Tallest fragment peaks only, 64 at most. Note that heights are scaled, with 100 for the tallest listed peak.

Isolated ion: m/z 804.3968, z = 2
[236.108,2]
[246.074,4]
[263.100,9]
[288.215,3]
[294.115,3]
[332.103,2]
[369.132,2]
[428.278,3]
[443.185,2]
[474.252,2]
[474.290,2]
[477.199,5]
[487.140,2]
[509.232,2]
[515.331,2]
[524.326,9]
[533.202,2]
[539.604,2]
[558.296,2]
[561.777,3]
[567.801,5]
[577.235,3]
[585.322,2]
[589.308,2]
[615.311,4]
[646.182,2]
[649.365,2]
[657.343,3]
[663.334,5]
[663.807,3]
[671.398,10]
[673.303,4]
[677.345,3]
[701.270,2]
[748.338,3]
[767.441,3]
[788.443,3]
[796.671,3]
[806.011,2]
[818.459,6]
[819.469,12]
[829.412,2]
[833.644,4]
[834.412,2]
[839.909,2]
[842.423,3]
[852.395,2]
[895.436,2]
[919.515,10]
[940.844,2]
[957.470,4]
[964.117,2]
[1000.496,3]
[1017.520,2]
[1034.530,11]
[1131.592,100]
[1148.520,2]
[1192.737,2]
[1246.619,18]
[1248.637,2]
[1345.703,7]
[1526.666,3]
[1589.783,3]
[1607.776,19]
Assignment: DFVDPDTFFHVLR
Reliability: 99%
Modifications: none
Chemical formula: C76H106N18O21
Theoretical neutral mass: 1606.7780 Da
Precursor error: +0.7 ppm
Matched intensity: 59%
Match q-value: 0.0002
Protein match: Indoleamine 2,3-dioxygenase 1 (Ido1, P28776)
Position in protein: 223-235
Taxon: Mus musculus
Observed mass: 1606.779 Da
Stretches of unproven order: D1-F2, H10-R13
Ions assigned:
[236.108,2] ?
[246.074,4] ?
[263.100,9] b2+
[288.215,3] ?
[294.115,3] ?
[332.103,2] ?
[369.132,2] ?
[428.278,3] ?
[443.185,2] ?
[474.252,2] ?
[474.290,2] ?
[477.199,5] b4+
[487.140,2] ?
[509.232,2] ?
[515.331,2] ?
[524.326,9] y4+
[533.202,2] ?
[539.604,2] ?
[558.296,2] ?
[561.777,3] ?
[567.801,5] ?
[577.235,3] ?
[585.322,2] ?
[589.308,2] ?
[615.311,4] y10-NH3++
[646.182,2] ?
[649.365,2] ?
[657.343,3] ?
[663.334,5] ?
[663.807,3] ?
[671.398,10] y5+
[673.303,4] ?
[677.345,3] ?
[701.270,2] ?
[748.338,3] ?
[767.441,3] ?
[788.443,3] ?
[796.671,3] ?
[806.011,2] ?
[818.459,6] y6+
[819.469,12] ?
[829.412,2] ?
[833.644,4] ?
[834.412,2] ?
[839.909,2] ?
[842.423,3] ?
[852.395,2] ?
[895.436,2] ?
[919.515,10] y7+
[940.844,2] ?
[957.470,4] ?
[964.117,2] ?
[1000.496,3] ?
[1017.520,2] y8-NH3+
[1034.530,11] y8+
[1131.592,100] y9+
[1148.520,2] ?
[1192.737,2] ?
[1246.619,18] y10+
[1248.637,2] ?
[1345.703,7] y11+
[1526.666,3] ?
[1589.783,3] ?
[1607.776,19] parent+

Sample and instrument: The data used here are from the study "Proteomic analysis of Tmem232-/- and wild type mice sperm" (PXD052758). Sample species: Mus musculus. Sperm lysed in 8 M urea with protease inhibitors, sonicated, BCA-quantified, trypsin-digested, TMT-labelled; UPLC coupled to timsTOF Pro; MaxQuant search against UniProt mouse. Recorded for this sample: material: sperm from caudal epididymis; time: 8 weeks old; multiplexed genotypes: Tmem232 knockout and wild type. Cleaved with trypsin. The instrument was timsTOF Pro. These are deconvoluted peaks, so an ion of higher charge, the precursor included, can appear at its 1+ m/z.